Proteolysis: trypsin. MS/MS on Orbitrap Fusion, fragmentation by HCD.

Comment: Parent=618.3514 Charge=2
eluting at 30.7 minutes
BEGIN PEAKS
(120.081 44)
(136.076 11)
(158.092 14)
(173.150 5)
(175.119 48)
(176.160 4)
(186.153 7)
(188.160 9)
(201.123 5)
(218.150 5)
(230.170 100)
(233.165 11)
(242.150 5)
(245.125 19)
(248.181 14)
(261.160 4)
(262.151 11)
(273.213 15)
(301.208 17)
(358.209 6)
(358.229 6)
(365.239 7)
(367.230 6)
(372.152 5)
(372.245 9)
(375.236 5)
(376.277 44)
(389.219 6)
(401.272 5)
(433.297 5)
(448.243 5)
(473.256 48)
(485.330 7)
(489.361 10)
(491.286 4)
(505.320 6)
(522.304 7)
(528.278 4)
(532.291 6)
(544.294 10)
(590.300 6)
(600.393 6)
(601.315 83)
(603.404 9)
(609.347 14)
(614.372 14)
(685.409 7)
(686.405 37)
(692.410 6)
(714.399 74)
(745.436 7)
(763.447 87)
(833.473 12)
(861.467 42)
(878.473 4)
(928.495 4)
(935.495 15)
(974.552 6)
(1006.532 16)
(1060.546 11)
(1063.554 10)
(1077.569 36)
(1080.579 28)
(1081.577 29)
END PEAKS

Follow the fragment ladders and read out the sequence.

The precursor ion at m/z 618.3514 carries charge 2+, so its neutral mass is 1234.688 Da.

The y series goes from the C-terminus, and its starting value is water plus a proton (19.018):
y1 175.119: +156.101 = R
y2 262.151: +87.032 = S
y3 375.236: +113.085 = L/I
y4 522.304: +147.068 = F
y6 692.410: +170.106 = perhaps A + V, or G + L/I (order unknown)
y7 763.447: +71.037 = A
y8 878.473: +115.026 = D
y9 935.495: +57.022 = G
The whole peptide (MH+) lies 300.20 above the last y ion, matching A with the terminal +229.16

b series | from N-terminus | start H+ (1.007):
b1 301.208: +300.201 = A with the terminal +229.16
b2 358.229: +57.021 = G
b3 473.256: +115.027 = D
b4 544.294: +71.038 = A
b5 601.315: +57.021 = G
b6 714.399: +113.084 = L/I
b7 861.467: +147.068 = F
b8 974.552: +113.085 = L/I
MH+ less water exceeds the last b ion by 243.13, corresponding to perhaps R + S (order unknown)

matched_peptide = [TMT6plex]-AGDAGIFISR; calculated_mass = 1234.687 Da. Telling L from I takes more than these masses.

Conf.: 0.99
Matched peaks:
* 230.170 = whole tag
* 763.447 = y7
* 601.315 = b5
* 714.399 = b6
* 473.256 = b3
* 175.119 = y1
* 120.081 = immonium F
* 861.467 = b7
* 686.405 = a6
* 245.125 = y2-NH3
* 301.208 = b1
* 935.495 = y9
* 273.213 = a1
* 158.092 = y1-NH3
* 609.347 = precursor-H2O++
* 833.473 = a7
* 262.151 = y2
* 233.165 = int(IF-CO)
* 544.294 = b4
* 522.304 = y4
* 745.436 = y7-H2O
* 389.219 = int(AGIF)
* 358.209 = y3-NH3
* 692.410 = y6
* 974.552 = b8
* 358.229 = b2
* 375.236 = y3
* 201.123 = int(IS)
* 242.150 = int(AGI)
* 261.160 = int(IF)
* 878.473 = y8